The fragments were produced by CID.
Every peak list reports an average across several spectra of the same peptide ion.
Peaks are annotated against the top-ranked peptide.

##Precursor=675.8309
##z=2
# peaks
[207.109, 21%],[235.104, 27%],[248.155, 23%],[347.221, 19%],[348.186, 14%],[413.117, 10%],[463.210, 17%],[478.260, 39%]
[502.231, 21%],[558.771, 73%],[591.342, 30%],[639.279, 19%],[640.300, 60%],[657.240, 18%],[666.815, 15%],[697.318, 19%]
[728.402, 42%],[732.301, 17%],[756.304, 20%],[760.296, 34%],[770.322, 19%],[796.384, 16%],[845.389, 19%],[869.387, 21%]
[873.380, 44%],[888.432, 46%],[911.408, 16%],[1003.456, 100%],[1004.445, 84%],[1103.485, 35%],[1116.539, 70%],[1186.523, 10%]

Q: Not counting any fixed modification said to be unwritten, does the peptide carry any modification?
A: Yes, this peptide carries carbamidomethylation on C5.

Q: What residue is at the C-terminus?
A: K, that is, lysine.

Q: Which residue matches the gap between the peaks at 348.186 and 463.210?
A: Spacing 115.024 -> aspartate (D), residue mass 115.027.

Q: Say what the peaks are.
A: 248.155 [y2]; 347.221 [y3]; 478.260 [y4]; 591.342 [y5]; 728.402 [y6]; 888.432 [y7]; 1003.456 [y8]; 502.231 [y8^2]; 1116.539 [y9]; 558.771 [y9^2]; 640.300 [y10^2]; 235.104 [b2]; 348.186 [b3]; 463.210 [b4]; 760.296 [b6]; 873.380 [b7]; 1103.485 [b9]; 1186.523 [b10-18]; 207.109 [a2]; 732.301 [a6]; 845.389 [a7]; 666.815 [prec-18^2]; 413.117 [internal-DC[+57.0215]H]; 1004.445 [y8 13C]

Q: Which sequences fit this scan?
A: AYLDC[+57.0215]HLMVTK (confidence 99%)

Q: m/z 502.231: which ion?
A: Assignment for m/z 502.231: y8^2, i.e. the last 8 residues (DCHLMVTK), charge 2+.

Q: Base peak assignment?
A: What appears at m/z 1003.456 is y8, namely the last 8 residues (DCHLMVTK), charge 1+.

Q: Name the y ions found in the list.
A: y2, y3, y4, y5, y6, y7, y8, y9 and y10.

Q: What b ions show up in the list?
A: b2, b3, b4, b6, b7 and b9.